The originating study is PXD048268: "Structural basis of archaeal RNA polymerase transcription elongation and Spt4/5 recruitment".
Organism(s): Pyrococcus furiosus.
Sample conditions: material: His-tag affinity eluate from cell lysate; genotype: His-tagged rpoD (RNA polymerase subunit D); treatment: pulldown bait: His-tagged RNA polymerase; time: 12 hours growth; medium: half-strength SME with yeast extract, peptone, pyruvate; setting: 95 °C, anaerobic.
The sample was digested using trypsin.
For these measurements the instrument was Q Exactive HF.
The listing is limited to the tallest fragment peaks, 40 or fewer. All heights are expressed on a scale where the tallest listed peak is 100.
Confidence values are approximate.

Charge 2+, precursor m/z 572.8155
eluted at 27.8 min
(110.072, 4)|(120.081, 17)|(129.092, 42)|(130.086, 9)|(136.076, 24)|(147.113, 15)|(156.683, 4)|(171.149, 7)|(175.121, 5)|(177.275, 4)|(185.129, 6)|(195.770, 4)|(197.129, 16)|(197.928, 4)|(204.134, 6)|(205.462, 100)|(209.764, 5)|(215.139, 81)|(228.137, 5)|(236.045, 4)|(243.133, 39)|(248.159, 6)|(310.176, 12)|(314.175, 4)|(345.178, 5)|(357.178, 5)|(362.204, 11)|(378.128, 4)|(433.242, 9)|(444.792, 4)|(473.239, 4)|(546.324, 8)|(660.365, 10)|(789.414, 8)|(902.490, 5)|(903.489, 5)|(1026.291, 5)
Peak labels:
- a2, 215.14
- b2, 243.13
- y1, 147.11
- y3, 362.20
- y6, 660.37
- y1-NH3, 130.09
- y4, 433.24
- y7, 789.41
- y5, 546.32
- y2, 248.16
- int LA, 185.13
- int LEN, 357.18
- y8 M+1, 903.49
- y8, 902.49
- y3-NH3, 345.18
Best candidate: EILENLANTK, probability 99%
Elemental formula: C49H85N13O18
Precursor mass error: +2.5 ppm
Explained intensity: 44%
Backbone bonds with an ion: 8 of 9
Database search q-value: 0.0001
Source protein: Uncharacterized protein (PFDSM3638_02810, A0A5C0XNQ3)
Position in protein: 255-264
Organism: Pyrococcus furiosus
Observed mass: 1143.616 Da